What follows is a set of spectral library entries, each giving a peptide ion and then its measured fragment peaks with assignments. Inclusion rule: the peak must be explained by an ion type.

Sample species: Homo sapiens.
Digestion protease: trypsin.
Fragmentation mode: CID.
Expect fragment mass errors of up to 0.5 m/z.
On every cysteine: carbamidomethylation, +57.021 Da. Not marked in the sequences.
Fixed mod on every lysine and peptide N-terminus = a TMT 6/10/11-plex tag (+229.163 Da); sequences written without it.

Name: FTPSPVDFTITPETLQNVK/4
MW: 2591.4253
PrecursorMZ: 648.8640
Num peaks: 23
376.3 457 y_1
475.4 95 y_2
478.4 89 b_2
487.5 117 b_7^2
560.9 195 b_8^2
579.2 318 y_8^2
589.4 104 y_3
611.5 486 b_9^2
630.0 999 y_9^2
659.1 769 b_10-H2O^2
662.5 173 b_4
663.5 52 b_4 13C
668.1 179 b_10^2
686.6 695 y_10^2
709.6 63 b_11-H2O^2
717.6 71 y_4
718.6 744 b_11^2
737.2 222 y_11^2
810.7 95 y_12^2
858.6 76 b_6
868.3 113 y_13^2
973.6 105 b_7
974.6 65 b_7 13C
Conf.: 99%